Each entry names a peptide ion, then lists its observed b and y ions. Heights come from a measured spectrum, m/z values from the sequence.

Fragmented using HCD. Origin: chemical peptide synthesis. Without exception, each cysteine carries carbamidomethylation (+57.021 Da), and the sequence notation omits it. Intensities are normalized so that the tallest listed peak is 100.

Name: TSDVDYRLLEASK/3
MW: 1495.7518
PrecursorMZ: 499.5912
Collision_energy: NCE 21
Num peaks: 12
147.113 1 y1+
189.087 17 b2+
304.114 4 b3+
305.182 2 y3+
403.182 2 b4+
434.225 1 y4+
490.282 39 y8++
518.209 7 b5+
547.796 11 y9++
597.330 16 y10++
654.843 100 y11++
698.359 47 y12++

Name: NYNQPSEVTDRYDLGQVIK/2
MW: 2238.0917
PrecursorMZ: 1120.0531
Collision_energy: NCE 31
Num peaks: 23
147.113 13 y1+
260.197 44 y2+
278.114 90 b2+
359.265 32 y3+
392.156 60 b3+
520.215 60 b4+
544.345 18 y5+
657.429 68 y6+
860.449 100 y15++
924.479 16 y16++
932.411 10 b8+
940.924 41 b16++
981.500 60 y17++
990.458 31 b17++
1047.000 10 b18++
1063.032 38 y18++
1091.621 35 y9+
1307.695 12 y11+
1406.764 15 y12+
1582.677 46 b13+
1695.761 10 b14+
1719.891 76 y15+
1752.782 10 b15+

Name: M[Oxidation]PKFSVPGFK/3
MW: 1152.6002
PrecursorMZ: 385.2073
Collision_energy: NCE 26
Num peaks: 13
147.113 7 y1+
224.631 60 y4++
294.181 12 y2+
304.149 2 b5++
351.203 24 y3+
373.190 2 b3+
448.255 100 y4+
503.790 1 y9++
520.259 3 b4+
547.324 1 y5+
607.291 28 b5+
706.359 6 b6+
781.424 1 y7+

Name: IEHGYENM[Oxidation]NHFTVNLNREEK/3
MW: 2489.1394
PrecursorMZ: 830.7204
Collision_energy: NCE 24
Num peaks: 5
380.193 50 b3+
1027.473 17 y16++
1055.984 100 y17++
1102.585 17 y9+
1124.514 33 y18++

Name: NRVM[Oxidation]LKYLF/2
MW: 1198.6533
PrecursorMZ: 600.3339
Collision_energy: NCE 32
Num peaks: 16
166.086 18 y1+
259.131 3 b4++
271.151 9 b2+
279.170 39 y2+
370.220 6 b3+
379.721 11 b6++
442.234 4 y3+
461.252 100 b7++
517.255 23 b4+
517.794 55 b8++
570.329 5 y4+
630.339 63 b5+
683.413 2 y5+
758.434 81 b6+
921.497 37 b7+
1034.582 3 b8+

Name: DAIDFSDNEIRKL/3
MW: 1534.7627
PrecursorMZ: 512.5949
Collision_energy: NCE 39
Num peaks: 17
132.102 37 y1+
187.071 48 b2+
260.197 31 y2+
300.155 8 b3+
386.737 13 y6++
416.298 37 y3+
444.251 13 y7++
487.767 45 y8++
529.382 60 y4+
561.301 27 y9++
618.815 29 y10++
658.425 24 y5+
772.468 71 y6+
887.495 58 y7+
974.527 100 y8+
1121.595 11 y9+
1236.622 11 y10+

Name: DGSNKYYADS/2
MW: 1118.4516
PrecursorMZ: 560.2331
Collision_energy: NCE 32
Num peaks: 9
106.050 94 y1+
173.056 8 b2+
221.077 100 y2+
374.131 21 b4+
502.226 20 b5+
665.289 78 b6+
828.352 38 b7+
899.389 49 b8+
1014.416 23 b9+

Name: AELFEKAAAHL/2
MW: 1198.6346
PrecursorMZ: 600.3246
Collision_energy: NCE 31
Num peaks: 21
132.102 5 y1+
201.087 100 b2+
269.161 48 y2+
314.171 45 b3+
340.198 18 y3+
370.208 6 y7++
411.235 19 y4+
443.743 50 y8++
461.239 7 b4+
482.272 27 y5+
500.285 66 y9++
534.777 18 b10++
564.806 16 y10++
610.367 42 y6+
739.410 55 y7+
789.414 12 b7+
860.451 18 b8+
886.478 72 y8+
931.488 42 b9+
999.562 30 y9+
1068.547 7 b10+

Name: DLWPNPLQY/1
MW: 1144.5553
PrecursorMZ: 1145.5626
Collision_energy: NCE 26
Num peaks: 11
310.140 5 y2+
415.198 5 b3+
512.250 3 b4+
520.277 46 y4+
626.293 3 b5+
634.320 2 y5+
723.346 3 b6+
731.372 100 y6+
836.430 9 b7+
917.452 18 y7+
964.489 11 b8+

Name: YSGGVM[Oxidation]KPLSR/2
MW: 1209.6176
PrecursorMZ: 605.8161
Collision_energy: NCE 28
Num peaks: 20
175.119 10 y1+
251.103 17 b2+
262.151 7 y2+
365.146 13 b4+
374.213 5 y6++
423.747 7 y7++
452.258 17 y8++
464.214 10 b5+
472.288 72 y4+
480.768 100 y9++
524.284 99 y10++
600.383 28 y5+
611.249 8 b6+
739.344 11 b7+
747.418 43 y6+
846.487 7 y7+
903.508 8 y8+
960.530 33 y9+
1036.513 6 b10+
1047.562 11 y10+